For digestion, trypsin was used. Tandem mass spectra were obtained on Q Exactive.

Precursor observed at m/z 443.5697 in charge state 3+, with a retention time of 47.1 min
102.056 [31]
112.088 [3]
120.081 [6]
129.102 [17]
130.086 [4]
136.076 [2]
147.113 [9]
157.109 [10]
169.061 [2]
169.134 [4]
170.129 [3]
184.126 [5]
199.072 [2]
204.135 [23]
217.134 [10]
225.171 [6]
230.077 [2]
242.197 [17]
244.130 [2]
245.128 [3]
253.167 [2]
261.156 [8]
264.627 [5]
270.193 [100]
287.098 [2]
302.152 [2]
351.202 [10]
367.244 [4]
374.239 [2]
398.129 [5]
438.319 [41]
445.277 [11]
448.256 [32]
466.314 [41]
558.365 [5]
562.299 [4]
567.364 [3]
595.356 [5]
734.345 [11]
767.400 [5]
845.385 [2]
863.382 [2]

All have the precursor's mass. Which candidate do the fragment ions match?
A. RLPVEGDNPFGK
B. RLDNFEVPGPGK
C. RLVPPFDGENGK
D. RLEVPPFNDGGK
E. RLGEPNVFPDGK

Option: A; peptide: RLPVEGDNPFGK.

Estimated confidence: firm, 99%
Peak assignments: 270.193 b2+, 466.314 b4+, 438.319 a4+, 448.256 y4+, 102.056 immonium E, 204.135 y2+, 242.197 a2+, 129.102 y1-H2O+, 734.345 y7+, 351.202 y3+, 217.134 int PF-CO, 147.113 y1+, 120.081 immonium F, 767.400 b7+, 595.356 b5+, 184.126 b3++, 367.244 b3+, 130.086 y1-NH3+, 562.299 y5+, 245.128 int PF, 567.364 a5+, 112.088 immonium R-NH3, 287.098 int GDN, 230.077 int DN, 863.382 y8+, 302.152 int PFG, 845.385 y8-H2O+, 253.167 b2-NH3+